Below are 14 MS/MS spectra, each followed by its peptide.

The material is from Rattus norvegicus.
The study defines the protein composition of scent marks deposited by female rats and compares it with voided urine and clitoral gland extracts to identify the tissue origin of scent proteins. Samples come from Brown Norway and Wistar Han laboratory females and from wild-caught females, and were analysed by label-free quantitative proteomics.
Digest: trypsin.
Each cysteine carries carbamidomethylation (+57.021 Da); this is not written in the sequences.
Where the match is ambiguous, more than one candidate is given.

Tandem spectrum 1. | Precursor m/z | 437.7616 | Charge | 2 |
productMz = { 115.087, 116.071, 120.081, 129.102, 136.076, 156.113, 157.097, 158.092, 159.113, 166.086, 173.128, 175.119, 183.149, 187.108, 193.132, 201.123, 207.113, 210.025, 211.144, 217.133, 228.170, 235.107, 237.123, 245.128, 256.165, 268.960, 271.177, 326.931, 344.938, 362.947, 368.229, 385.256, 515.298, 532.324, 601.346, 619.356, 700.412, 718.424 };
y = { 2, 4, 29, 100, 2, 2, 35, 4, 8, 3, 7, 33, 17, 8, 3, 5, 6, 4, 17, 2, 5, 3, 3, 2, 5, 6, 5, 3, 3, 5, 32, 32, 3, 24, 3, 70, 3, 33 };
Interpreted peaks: y_1 (175.119); y_3 (385.256); y_4 (532.324); y_5 (619.356); y_6 (718.424); b_2 (157.097); b_3 (256.165); y_1-NH3 (158.092); y_2-NH3 (271.177); y_3-NH3 (368.229); y_4-NH3 (515.298); y_5-H2O (601.346); a_2 (129.102); a_3 (228.170); internal VS-CO (159.113); internal PI-CO (183.149); internal VS (187.108); internal SF-CO (207.113); internal PI (211.144); internal FP-CO (217.133); internal SF (235.107); internal FP (245.128); F immonium (120.081)
Top hit: GVVSFPIR
How sure: near certain

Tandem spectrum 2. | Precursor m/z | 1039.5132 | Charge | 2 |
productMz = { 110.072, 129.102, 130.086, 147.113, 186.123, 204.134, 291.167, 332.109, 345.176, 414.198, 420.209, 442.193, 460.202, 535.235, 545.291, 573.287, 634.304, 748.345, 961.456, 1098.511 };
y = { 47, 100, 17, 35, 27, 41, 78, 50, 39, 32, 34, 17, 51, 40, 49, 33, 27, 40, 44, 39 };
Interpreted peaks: y_1 (147.113); y_2 (204.134); y_3 (291.167); y_4 (420.209); y_5 (535.235); y_6 (634.304); y_7 (748.345); y_9 (961.456); y_10 (1098.511); b_3 (345.176); b_4 (460.202); b_5 (573.287); y_1-H2O (129.102); y_1-NH3 (130.086); y_2-H2O (186.123); b_4-H2O (442.193); a_5 (545.291); internal TDD (332.109); H immonium (110.072)
Top hit: KTDDIIFFHNVNVDESGK
How sure: near certain

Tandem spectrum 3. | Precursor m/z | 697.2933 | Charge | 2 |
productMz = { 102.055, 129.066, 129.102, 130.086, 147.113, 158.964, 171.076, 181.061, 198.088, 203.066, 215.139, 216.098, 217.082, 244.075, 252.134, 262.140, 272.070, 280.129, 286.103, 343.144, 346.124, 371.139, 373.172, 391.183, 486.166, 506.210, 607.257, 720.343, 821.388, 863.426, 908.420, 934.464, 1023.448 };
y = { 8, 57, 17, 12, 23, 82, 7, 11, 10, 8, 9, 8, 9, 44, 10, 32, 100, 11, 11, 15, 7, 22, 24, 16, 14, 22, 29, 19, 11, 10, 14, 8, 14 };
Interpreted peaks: y_1 (147.113); y_2 (262.140); y_3 (391.183); y_4 (506.210); y_5 (607.257); y_6 (720.343); y_7 (821.388); y_8 (908.420); y_9 (1023.448); b_2 (272.070); b_3 (371.139); b_4 (486.166); y_1-H2O (129.102); y_1-NH3 (130.086); y_3-H2O (373.172); a_2 (244.075); a_3 (343.144); internal DS (203.066); internal TL (215.139); internal TD (217.082); internal TDE (346.124); E immonium (102.055)
Top hit: (pyro)-QCVDSTLTDEDK
How sure: near certain

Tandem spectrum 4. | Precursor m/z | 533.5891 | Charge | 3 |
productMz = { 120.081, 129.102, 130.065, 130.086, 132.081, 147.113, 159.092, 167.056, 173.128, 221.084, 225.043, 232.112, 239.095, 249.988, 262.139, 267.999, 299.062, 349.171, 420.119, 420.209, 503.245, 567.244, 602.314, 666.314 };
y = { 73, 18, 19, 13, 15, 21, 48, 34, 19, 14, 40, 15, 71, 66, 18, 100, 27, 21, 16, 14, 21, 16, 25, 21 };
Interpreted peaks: y_1 (147.113); y_2 (262.139); y_3 (349.171); y_4 (420.209); y_5 (567.244); y_6 (666.314); y_1-H2O (129.102); y_1-NH3 (130.086); y_5-CH4SO (503.245); y_6-CH4SO (602.314); F immonium (120.081); W immonium (159.092)
Top hit: LNGDWFSIVM(ox)ASDK
How sure: very likely

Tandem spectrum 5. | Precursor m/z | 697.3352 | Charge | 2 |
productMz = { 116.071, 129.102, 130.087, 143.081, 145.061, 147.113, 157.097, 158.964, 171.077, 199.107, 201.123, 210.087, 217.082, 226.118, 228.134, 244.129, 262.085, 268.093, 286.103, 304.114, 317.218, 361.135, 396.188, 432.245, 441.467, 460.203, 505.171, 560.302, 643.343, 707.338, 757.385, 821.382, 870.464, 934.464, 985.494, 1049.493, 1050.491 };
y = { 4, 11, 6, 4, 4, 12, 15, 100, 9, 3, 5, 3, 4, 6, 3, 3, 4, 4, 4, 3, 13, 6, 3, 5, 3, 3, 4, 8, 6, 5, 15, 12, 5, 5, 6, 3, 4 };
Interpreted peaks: y_1 (147.113); y_3 (317.218); y_4 (432.245); y_6 (560.302); y_7 (707.338); y_8 (821.382); y_9 (934.464); y_10 (1049.493); b_2 (157.097); b_3 (244.129); b_5 (460.203); y_1-NH3 (130.087); y_7-CH4SO (643.343); y_8-CH4SO (757.385); y_9-CH4SO (870.464); y_10-CH4SO (985.494); b_3-H2O (226.118); a_2 (129.102); internal STD-H2O (286.103); internal STD (304.114); internal GSTD (361.135); y_10 13C (1050.491)
Top hit: VGSTDINM(ox)GADGIK
How sure: near certain

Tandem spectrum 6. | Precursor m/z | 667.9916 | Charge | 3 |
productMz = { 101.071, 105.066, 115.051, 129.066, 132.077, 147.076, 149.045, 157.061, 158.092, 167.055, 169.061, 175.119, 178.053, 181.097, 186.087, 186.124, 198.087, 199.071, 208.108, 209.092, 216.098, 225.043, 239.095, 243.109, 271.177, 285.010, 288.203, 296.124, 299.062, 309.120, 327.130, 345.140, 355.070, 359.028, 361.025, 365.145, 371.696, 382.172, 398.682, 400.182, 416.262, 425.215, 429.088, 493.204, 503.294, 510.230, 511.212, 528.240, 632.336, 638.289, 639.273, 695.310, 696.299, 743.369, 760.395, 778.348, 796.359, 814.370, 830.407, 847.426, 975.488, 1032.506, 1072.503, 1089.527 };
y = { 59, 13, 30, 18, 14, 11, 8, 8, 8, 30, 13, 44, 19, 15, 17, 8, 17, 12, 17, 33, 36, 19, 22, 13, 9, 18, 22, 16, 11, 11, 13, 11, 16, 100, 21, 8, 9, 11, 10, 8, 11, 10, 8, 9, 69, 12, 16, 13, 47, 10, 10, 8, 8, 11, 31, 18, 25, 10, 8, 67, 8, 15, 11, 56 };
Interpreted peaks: y_1 (175.119); y_2 (288.203); y_3 (416.262); y_4 (503.294); y_5 (632.336); y_6 (760.395); y_7 (847.426); y_8 (975.488); y_9 (1032.506); y_10 (1089.527); b_4 (400.182); b_5 (528.240); b_8 (814.370); y_1-NH3 (158.092); y_2-NH3 (271.177); y_6-NH3 (743.369); y_6-H2O++ (371.696); y_7-NH3 (830.407); y_10-NH3 (1072.503); b_2-H2O (208.108); b_2-NH3 (209.092); b_3-NH3 (296.124); b_4-H2O (382.172); b_5-H2O (510.230); b_5-NH3 (511.212); b_6-H2O (638.289); b_6-NH3 (639.273); b_7-H2O (695.310); b_7-NH3 (696.299); b_8-H2O (796.359); a_1 (101.071); internal GG (115.051); internal QG (186.087); internal SQ-H2O (198.087); internal SQ (216.098); internal GGQ (243.109); internal SQE-H2O (327.130); internal SQE (345.140)
Top hit: QPSSQQGTVGGQSQESQLR
How sure: near certain

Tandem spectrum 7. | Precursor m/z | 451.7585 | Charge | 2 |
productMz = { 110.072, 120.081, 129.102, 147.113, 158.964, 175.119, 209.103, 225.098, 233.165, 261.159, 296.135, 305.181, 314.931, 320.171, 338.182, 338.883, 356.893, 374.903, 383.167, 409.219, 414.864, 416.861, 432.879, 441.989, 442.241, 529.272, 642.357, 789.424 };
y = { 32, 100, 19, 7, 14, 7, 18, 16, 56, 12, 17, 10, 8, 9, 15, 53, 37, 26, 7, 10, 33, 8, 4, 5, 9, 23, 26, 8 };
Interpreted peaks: y_1 (147.113); y_3 (305.181); y_4 (442.241); y_5 (529.272); y_6 (642.357); y_7 (789.424); b_2 (261.159); y_1-H2O (129.102); a_2 (233.165); internal HA (209.103); internal SH (225.098); internal SHA (296.135); internal ISH-H2O (320.171); internal ISH (338.182); internal SHAS (383.167); internal ISHA (409.219); H immonium (110.072); F immonium (120.081)
Top hit: LFISHASK
How sure: near certain

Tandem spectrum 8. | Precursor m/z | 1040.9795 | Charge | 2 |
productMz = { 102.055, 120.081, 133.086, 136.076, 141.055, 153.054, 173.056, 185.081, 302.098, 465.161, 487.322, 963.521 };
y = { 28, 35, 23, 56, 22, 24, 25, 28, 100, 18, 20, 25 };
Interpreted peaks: y_4 (487.322); y_9 (963.521); b_2 (173.056); b_3 (302.098); b_4 (465.161); E immonium (102.055); F immonium (120.081); Y immonium (136.076)
Top hit: DGEYFVEYDGGNTFNILK
How sure: very likely

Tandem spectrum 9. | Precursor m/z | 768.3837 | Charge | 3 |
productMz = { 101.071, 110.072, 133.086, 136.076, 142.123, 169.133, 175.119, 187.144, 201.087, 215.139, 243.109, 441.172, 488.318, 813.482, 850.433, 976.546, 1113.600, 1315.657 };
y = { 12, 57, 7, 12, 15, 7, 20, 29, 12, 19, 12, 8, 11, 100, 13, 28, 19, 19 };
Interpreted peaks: y_1 (175.119); y_4 (488.318); y_7 (813.482); y_8 (976.546); y_9 (1113.600); y_11 (1315.657); y_15++ (850.433); b_2 (215.139); a_2 (187.144); internal AE (201.087); internal NQ (243.109); Q immonium (101.071); H immonium (110.072); Y immonium (136.076)
Top hit: LTNQM(ox)AEAISDHYPVEVTLR
How sure: very likely

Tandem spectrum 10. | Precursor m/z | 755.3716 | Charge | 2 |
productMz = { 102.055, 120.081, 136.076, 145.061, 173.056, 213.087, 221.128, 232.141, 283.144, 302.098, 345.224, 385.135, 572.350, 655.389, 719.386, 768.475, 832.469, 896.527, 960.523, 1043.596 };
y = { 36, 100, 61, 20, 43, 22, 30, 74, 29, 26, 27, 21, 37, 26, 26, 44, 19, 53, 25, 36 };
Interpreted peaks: y_2 (232.141); y_3 (345.224); y_5 (572.350); y_6 (719.386); y_7 (832.469); y_8 (960.523); b_2 (173.056); b_3 (302.098); y_6-CH4SO (655.389); y_7-CH4SO (768.475); y_8-CH4SO (896.527); y_9-CH4SO (1043.596); b_4-H2O (385.135); a_2 (145.061); E immonium (102.055); F immonium (120.081)
Top hit: DGETFQLM(ox)NLLGR
How sure: near certain

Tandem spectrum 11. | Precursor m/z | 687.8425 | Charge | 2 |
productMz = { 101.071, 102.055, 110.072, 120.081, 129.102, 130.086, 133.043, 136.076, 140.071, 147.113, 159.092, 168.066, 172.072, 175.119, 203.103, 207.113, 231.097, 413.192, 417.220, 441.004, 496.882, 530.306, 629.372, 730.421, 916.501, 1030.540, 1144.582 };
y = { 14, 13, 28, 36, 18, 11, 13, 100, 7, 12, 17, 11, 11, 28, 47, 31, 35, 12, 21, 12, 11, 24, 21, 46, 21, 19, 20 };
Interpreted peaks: y_1 (175.119); y_3 (417.220); y_4 (530.306); y_5 (629.372); y_6 (730.421); y_7 (916.501); y_9 (1030.540); y_10 (1144.582); b_2 (231.097); a_2 (203.103); internal NG (172.072); Q immonium (101.071); E immonium (102.055); W immonium (159.092)
Top hit: TENGGWTVIQNR
How sure: near certain

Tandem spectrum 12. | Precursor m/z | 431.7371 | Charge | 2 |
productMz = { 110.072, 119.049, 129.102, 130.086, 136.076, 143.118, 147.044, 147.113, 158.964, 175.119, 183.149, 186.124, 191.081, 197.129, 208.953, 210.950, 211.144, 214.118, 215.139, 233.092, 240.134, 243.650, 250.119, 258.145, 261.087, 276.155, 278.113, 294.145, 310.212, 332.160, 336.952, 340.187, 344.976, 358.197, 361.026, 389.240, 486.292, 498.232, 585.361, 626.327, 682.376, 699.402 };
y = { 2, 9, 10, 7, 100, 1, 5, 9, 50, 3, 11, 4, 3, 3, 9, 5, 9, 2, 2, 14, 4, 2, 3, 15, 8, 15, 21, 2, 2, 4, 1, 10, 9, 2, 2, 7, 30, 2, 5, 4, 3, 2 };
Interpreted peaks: y_1 (147.113); y_2 (276.155); y_3 (389.240); y_4 (486.292); y_4++ (243.650); y_5 (585.361); y_6 (699.402); b_2 (278.113); y_1-H2O (129.102); y_1-NH3 (130.086); y_2-H2O (258.145); y_6-NH3 (682.376); b_2-NH3 (261.087); a_2 (250.119); internal PL-CO (183.149); internal NV-CO (186.124); internal VP (197.129); internal PL (211.144); internal NV (214.118); internal VPL (310.212); internal PLE (340.187); Y immonium (136.076)
Top hit: YNVPLEK
How sure: near certain

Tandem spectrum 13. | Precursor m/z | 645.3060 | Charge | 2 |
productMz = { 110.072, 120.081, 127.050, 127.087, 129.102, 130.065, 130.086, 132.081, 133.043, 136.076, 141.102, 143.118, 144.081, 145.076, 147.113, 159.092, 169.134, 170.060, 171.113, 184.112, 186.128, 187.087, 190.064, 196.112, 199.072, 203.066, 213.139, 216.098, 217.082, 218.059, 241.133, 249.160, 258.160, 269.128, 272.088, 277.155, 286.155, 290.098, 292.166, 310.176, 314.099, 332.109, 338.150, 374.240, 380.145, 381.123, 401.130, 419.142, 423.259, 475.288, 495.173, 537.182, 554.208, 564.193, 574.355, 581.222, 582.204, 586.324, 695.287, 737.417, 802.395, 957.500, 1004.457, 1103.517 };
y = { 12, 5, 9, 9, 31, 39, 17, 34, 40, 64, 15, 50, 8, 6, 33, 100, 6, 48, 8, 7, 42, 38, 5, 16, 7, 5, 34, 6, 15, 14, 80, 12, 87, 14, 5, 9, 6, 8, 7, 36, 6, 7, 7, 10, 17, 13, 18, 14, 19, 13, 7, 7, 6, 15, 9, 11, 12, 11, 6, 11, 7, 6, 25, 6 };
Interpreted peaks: y_1 (147.113); y_2 (310.176); y_3 (423.259); y_4 (586.324); y_6 (802.395); y_8 (1004.457); y_9 (1103.517); b_2 (286.155); y_1-H2O (129.102); y_1-NH3 (130.086); y_2-H2O (292.166); a_2 (258.160); internal SDS-H2O (272.088); internal SDS (290.098); internal DSE-H2O (314.099); internal DSE (332.109); internal SEY (380.145); internal SDSE (419.142); internal DSEY (495.173); Y immonium (136.076); W immonium (159.092)
Top hit: WVSDSEYLYK
How sure: near certain

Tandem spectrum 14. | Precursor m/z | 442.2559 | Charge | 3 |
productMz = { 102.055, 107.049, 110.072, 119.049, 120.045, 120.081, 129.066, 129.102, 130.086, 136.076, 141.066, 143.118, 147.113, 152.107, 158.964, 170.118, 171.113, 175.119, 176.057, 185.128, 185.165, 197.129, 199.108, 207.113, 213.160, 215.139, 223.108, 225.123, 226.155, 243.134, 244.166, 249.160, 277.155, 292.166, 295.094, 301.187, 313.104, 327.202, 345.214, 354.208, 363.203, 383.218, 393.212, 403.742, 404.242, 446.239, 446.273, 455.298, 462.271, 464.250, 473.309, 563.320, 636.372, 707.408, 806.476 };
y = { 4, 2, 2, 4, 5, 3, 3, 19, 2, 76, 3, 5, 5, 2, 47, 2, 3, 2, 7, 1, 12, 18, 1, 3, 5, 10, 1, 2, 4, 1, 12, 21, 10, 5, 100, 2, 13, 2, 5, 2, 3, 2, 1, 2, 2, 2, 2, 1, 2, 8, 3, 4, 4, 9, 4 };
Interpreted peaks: y_1 (147.113); y_2 (244.166); y_3 (345.214); y_4 (473.309); y_5 (636.372); y_6 (707.408); y_6++ (354.208); y_7 (806.476); y_7++ (403.742); b_2 (243.134); y_1-H2O (129.102); y_1-NH3 (130.086); y_2-H2O (226.155); y_3-H2O (327.202); y_4-H2O (455.298); b_2-H2O (225.123); a_1 (102.055); a_2 (215.139); internal AYK (363.203); internal YKT (393.212); internal VAYK (462.271); internal AYKT (464.250); Y immonium (136.076); y_7++ 13C (404.242)
Top hit: ELYLVAYKTPK
How sure: near certain